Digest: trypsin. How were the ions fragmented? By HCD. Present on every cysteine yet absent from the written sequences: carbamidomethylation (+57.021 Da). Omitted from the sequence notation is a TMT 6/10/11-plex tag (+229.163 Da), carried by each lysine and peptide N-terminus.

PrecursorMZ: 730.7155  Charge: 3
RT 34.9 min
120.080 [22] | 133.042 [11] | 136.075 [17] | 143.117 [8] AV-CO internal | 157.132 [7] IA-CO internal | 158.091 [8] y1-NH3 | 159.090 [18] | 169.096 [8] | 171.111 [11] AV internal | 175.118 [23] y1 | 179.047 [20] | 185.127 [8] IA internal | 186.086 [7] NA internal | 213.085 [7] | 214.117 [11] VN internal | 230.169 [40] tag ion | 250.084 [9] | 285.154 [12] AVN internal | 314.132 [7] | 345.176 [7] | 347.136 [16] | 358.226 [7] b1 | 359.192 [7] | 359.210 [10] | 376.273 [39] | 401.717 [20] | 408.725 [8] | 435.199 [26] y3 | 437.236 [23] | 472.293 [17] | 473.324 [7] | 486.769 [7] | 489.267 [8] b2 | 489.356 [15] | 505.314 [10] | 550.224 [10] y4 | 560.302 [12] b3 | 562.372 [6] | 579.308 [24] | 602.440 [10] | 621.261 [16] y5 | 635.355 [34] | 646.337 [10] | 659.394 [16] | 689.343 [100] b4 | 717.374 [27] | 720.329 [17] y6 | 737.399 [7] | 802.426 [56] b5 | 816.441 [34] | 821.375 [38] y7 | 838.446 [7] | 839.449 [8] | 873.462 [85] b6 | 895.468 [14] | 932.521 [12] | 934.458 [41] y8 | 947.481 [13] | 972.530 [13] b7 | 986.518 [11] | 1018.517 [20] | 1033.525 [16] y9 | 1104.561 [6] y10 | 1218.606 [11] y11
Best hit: QMAEIAVNAVLTVADMER
Probability correct: 0.99
Calculated monoisotopic mass: 2189.1387 Da | Bonds covered: 16 of 17 | Precursor neutral mass: 2189.125 Da